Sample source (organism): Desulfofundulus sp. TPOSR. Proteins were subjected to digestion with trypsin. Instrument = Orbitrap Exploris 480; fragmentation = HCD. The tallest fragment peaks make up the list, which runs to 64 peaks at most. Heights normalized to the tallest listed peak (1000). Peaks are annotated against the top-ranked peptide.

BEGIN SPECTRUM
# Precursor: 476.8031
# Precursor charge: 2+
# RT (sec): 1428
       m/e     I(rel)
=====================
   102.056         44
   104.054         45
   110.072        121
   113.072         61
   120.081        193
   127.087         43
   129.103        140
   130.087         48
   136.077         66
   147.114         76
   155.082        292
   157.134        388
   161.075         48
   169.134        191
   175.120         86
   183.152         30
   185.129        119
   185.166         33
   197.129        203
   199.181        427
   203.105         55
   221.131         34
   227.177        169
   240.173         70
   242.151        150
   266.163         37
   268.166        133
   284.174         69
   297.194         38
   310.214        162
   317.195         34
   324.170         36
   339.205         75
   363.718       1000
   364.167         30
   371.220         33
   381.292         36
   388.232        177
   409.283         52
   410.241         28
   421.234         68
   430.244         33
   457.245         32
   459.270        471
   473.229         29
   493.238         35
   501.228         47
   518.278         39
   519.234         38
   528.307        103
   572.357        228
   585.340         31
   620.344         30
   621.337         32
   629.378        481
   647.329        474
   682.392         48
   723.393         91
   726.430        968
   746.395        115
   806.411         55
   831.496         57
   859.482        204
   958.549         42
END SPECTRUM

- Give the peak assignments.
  {"y1 +R": 175.120, "y3 +AA": 317.195, "y4 +A": 388.232, "y5 +A": 459.270, "y6 +I": 572.357, "y7 +G": 629.378, "y8 +P": 726.430, "y8²⁺": 363.718, "b2 +IL": 227.177, "a2": 199.181, "int. PG-CO": 127.087, "int. PG": 155.082, "int. LPG": 268.166, "int. PGIA": 339.205, "int. PGIAA": 410.241}

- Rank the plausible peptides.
  ILPGIAAAAR
Estimated confidence: 99%
Likely also present: ALGMPVLVPEHHK (3+, m/z 476.60): y1 147.114, b2 185.129, b3 242.151, y2 284.174, y3 421.234, y5 647.329, y6 746.395, y7 859.482, y8 958.549